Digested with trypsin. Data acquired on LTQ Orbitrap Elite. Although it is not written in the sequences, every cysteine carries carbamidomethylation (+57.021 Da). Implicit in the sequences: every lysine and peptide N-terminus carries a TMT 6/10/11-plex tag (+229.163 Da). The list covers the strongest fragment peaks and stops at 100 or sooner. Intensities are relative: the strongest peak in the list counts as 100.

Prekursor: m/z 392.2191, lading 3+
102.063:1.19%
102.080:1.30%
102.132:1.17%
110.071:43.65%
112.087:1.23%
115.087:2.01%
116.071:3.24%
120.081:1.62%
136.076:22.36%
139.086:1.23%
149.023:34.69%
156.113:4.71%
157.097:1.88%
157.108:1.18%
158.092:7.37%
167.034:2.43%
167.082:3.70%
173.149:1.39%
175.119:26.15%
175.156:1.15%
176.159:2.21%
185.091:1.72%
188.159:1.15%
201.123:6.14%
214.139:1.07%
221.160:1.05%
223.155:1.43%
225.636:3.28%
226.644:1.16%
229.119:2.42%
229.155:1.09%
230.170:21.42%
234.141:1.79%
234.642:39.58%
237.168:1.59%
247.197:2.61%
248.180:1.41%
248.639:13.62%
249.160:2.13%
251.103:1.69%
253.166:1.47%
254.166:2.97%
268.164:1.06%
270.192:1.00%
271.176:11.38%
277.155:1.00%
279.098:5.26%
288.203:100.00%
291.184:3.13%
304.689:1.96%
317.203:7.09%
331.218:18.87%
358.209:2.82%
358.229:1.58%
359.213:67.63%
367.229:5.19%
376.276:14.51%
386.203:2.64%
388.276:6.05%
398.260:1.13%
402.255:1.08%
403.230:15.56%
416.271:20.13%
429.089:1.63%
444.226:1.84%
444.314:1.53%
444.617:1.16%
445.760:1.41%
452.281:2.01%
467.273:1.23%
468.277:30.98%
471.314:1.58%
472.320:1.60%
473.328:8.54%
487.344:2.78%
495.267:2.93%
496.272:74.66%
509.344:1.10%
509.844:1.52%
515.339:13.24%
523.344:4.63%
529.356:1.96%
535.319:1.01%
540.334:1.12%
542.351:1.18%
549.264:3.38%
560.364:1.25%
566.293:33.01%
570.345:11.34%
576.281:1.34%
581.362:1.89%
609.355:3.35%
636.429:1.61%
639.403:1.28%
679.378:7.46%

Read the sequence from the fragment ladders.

Precursor (3+) at m/z 392.2191: neutral mass 1173.635 Da.

Series: y; read from: C-terminus; start: water plus a proton (19.018):
y1 175.119: +156.101 = R
y2 288.203: +113.084 = L/I
y3 403.230: +115.027 = D
y4 566.293: +163.063 = Y
y5 679.378: +113.085 = L/I
What remains between the final y ion and the whole peptide (MH+)? 495.26 = tentatively E + H, after taking off the terminal +229.16, order unknown

b ions: N-terminus first, starting mass one proton (1.007):
b1 359.213: +358.206 = E with the terminal +229.16
b2 496.272: +137.059 = H
b3 609.355: +113.083 = L/I

With a calculated mass of 1173.635 Da, EHIYDLR is the matched peptide. These steps cannot tell L from I.

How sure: 99%
Peak annotations: 175.119 = y1, 288.203 = y2, 403.230 = y3, 566.293 = y4, 679.378 = y5, 359.213 = b1, 496.272 = b2, 248.639 = b2^2+, 609.355 = b3, 444.226 = b5^2+, 157.108 = y1-H2O, 158.092 = y1-NH3, 270.192 = y2-H2O, 271.176 = y2-NH3, 386.203 = y3-NH3, 549.264 = y4-NH3, 331.218 = a1, 468.277 = a2, 581.362 = a3, 201.123 = int DL-CO, 229.119 = int DL, 249.160 = int IY-CO, 251.103 = int YD-CO, 277.155 = int IY, 279.098 = int YD, 110.071 = imm(H), 112.087 = imm(R-NH3), 136.076 = imm(Y), 230.170 = cleaved tag